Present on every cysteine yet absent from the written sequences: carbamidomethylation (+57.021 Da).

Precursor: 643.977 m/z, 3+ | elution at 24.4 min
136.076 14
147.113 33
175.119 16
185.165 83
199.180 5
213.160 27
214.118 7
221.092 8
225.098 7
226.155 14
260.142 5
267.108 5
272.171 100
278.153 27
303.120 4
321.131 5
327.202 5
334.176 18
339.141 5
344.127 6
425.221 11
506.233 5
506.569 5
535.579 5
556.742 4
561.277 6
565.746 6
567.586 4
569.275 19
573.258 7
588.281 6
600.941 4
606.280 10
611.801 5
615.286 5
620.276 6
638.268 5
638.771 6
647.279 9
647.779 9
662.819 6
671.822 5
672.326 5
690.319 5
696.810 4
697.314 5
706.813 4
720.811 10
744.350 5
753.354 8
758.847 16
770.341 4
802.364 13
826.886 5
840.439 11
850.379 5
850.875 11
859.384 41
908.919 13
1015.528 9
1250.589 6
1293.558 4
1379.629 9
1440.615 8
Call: IVNSHEEERFTYFMK
Match probability: 0.99
Lower-ranked matches: none
Formula: C87H128N22O26S
Calculated monoisotopic mass: 1928.9091 Da
Intensity explained: 56%
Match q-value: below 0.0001
Protein: DUF2750 domain-containing protein (VSAL_I1354, B6EKF5)
Protein positions: 12-26
Taxon: Aliivibrio salmonicida
Residues whose order the peaks leave open: E8-T11
Peak identities:
ion	m/z
immonium Y	136.076
y1+	147.113
a2+	185.165
b2+	213.160
int. VN	214.118
int. SH	225.098
y2-H2O+	260.142
int. HE	267.108
y2+	278.153
int. NSH-H2O	321.131
b3+	327.202
int. NSH	339.141
y3+	425.221
y8++	561.277
y13+++	573.258
y4+	588.281
y14+++	606.280
b11-H2O++	662.819
b11++	671.822
b11++ isotope	672.326
y10++	690.319
b12-H2O++	744.350
b12++	753.354
y11++	758.847
y12++	802.364
b13++	826.886
y13-H2O++	850.379
y13-NH3++	850.875
y13++	859.384
y14++	908.919
y9+	1250.589
y10+	1379.629

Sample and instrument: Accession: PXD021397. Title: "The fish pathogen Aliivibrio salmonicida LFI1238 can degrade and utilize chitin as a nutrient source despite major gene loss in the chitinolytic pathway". Origin (species): Aliivibrio salmonicida LFI1238. Experimental condition: strain: LFI1238; medium: minimal medium with 1% beta-chitin as sole carbon source; time: mid-exponential phase. The proteins underwent trypsin digestion. Fragmentation by HCD; spectra measured on Q Exactive.